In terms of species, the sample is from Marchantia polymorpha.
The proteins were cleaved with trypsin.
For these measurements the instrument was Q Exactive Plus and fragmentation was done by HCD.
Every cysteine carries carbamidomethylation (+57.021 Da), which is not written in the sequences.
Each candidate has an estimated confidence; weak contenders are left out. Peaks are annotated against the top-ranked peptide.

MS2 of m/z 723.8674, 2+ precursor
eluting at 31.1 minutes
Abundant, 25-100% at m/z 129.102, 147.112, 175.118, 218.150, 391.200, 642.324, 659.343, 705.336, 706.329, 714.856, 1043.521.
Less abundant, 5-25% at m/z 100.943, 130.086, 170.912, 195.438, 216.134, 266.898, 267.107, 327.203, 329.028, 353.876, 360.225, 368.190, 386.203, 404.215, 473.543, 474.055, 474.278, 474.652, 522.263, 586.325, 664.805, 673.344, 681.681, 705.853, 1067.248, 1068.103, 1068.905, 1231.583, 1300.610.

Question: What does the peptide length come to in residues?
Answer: Residues: 14.

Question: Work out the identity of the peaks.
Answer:
m/z 147.112: y1 +K
m/z 218.150: y2 +A
m/z 360.225: y4 +AA
m/z 586.325: y6 +PE
m/z 673.344: y7 +S
m/z 1043.521: y10 +PCI
m/z 522.263: y10++
m/z 1231.583: y12 +ST
m/z 216.134: b2 +KS
m/z 404.215: b4 +ST
m/z 1300.610: b13
m/z 129.102: y1-H2O
m/z 130.086: y1-NH3
m/z 386.203: b4-H2O
m/z 714.856: precursor-H2O++

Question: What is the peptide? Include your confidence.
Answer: KSSTPCISPEAAAK - secure, 99%

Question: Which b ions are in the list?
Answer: b2, b4 and b13.

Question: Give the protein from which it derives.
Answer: diaminopimelate epimerase (Mp_1g18610, A0AAF6ARM0), residues 114 to 127; number of other genes with the same peptide: 1.